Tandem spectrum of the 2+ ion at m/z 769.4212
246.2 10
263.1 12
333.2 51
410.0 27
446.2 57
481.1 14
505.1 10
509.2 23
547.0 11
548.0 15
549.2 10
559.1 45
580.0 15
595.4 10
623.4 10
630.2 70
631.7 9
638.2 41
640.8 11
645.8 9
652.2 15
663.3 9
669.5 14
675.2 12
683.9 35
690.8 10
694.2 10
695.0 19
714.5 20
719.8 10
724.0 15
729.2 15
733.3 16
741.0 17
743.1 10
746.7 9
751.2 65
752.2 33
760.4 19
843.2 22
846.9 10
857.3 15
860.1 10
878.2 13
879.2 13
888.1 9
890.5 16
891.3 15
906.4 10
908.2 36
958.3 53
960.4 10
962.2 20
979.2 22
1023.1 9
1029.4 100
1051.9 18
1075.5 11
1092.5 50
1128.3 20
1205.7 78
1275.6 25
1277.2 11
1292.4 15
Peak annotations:
246.2: y2
263.1: b2
333.2: y3
410.0: b3
446.2: y4
481.1: a4
509.2: b4
559.1: y5
580.0: b5
630.2: y6
638.2: y12++
695.0: b6
719.8: y13++
729.2: y7
760.4: p-H2O++
843.2: y8
908.2: b8
958.3: y9
962.2: b9-NH3
979.2: b9
1029.4: y10
1092.5: b10
1128.3: y11
1205.7: b11
1275.6: y12
1292.4: b12
Best match: VYFVADNVALLSAR
Posterior probability: 99%
PTMs: none; Theoretical neutral mass: 1536.8300 Da; Precursor error: -1.4 ppm; Matched intensity: 61%; Cleavages seen: 12 of 13; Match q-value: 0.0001

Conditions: Proteins were proteolysed with trypsin. Note that the data were acquired on Orbitrap Fusion Lumos with CID fragmentation. The fragment scans are low resolution (about ±0.5 m/z).